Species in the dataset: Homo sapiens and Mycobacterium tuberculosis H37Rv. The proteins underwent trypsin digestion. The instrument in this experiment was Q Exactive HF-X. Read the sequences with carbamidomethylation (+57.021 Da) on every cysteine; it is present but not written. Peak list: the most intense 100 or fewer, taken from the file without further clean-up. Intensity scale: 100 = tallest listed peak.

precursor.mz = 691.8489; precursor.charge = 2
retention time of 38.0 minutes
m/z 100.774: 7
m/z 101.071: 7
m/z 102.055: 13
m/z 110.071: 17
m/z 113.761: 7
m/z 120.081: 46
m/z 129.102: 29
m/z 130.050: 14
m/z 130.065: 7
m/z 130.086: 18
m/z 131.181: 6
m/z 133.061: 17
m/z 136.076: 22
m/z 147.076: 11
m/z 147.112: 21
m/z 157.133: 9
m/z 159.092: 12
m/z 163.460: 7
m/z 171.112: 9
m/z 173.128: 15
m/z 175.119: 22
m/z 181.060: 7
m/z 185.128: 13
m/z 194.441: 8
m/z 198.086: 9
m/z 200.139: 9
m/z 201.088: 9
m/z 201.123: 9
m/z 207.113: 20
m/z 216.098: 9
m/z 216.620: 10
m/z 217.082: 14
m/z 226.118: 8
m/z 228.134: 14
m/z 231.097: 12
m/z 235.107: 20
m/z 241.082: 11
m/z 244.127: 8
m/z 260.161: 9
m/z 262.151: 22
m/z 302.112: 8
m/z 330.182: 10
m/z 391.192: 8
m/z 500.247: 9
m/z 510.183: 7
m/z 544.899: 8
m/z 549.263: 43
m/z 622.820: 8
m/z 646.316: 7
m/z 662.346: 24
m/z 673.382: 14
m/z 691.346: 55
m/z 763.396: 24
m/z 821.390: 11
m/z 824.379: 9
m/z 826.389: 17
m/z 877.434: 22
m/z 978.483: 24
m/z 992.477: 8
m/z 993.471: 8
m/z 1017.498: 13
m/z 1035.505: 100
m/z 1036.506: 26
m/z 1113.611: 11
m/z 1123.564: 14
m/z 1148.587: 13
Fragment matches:
  175.119 y1
  262.151 y2
  391.192 y3
  549.263 y5
  662.346 y6
  763.396 y7
  877.434 y8
  978.483 y9
  1035.505 y10
  1148.587 y11
  235.107 b2
  1017.498 y10-H2O
  330.182 b3-H2O
  207.113 a2
  171.112 int(IG)
  173.128 int(SI-CO)
  198.086 int(TN-H2O)
  201.123 int(SI)
  216.098 int(TN)
  217.082 int(ES)
  231.097 int(TE)
  102.055 immonium E
  120.081 immonium F
  1036.506 y10 iso1
Likeliest peptide: FSIGTNTIGTESR
Reliability: 0.99
Formula: C58H95N17O22
Monoisotopic mass: 1381.6838 Da
Precursor mass error: -0.4 ppm
Bonds covered: 10 of 12
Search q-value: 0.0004
Protein's organism: Mycobacterium tuberculosis
Neutral mass: 1381.683 Da
Residues whose order the peaks leave open: F1-S2, G9-T10